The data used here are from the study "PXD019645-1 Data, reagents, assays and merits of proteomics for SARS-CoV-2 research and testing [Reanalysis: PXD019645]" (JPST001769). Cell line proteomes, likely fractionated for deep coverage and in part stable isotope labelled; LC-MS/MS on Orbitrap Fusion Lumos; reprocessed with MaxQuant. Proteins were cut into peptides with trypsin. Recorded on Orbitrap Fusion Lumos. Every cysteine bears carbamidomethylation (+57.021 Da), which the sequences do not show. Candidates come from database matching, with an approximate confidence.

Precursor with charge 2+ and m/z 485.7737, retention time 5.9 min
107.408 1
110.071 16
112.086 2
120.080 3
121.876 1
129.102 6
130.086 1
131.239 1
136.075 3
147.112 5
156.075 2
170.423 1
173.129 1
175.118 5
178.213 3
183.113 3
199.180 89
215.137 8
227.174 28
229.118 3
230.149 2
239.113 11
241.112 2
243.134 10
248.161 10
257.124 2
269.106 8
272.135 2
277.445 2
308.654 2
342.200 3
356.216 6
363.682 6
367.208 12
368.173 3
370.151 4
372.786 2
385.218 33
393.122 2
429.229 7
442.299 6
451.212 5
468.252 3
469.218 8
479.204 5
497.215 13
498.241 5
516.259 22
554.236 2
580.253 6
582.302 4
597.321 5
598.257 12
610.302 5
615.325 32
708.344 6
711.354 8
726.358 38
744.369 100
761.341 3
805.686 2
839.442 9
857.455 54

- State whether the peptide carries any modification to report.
  No, there is none to report.

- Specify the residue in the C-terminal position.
  Lysine [K].

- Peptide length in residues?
  Number of residues: 8.

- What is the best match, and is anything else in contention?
  ILEVMHTK (firm)

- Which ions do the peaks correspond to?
  * 147.112 = y1
* 248.161 = y2
* 385.218 = y3
* 516.259 = y4
* 615.325 = y5
* 744.369 = y6
* 857.455 = y7
* 429.229 = y7^2
* 227.174 = b2
* 356.216 = b3
* 129.102 = y1-H2O
* 130.086 = y1-NH3
* 230.149 = y2-H2O
* 367.208 = y3-H2O
* 597.321 = y5-H2O
* 726.358 = y6-H2O
* 363.682 = y6-H2O^2
* 839.442 = y7-H2O
* 199.180 = a2
* 215.137 = internal LE-CO
* 229.118 = internal EV
* 239.113 = internal HT
* 241.112 = internal MH-CO
* 243.134 = internal LE
* 269.106 = internal MH
* 342.200 = internal LEV
* 368.173 = internal VMH
* 370.151 = internal MHT
* 469.218 = internal VMHT
* 497.215 = internal EVMH
* 110.071 = imm H

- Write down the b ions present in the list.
  b2 and b3.

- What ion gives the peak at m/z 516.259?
  The m/z 516.259 peak is y4, meaning the last 4 residues (MHTK), charge 1+.

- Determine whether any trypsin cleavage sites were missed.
  None present.

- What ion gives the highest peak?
  Ion y6 is the peak at m/z 744.369: the last 6 residues (EVMHTK), charge 1+.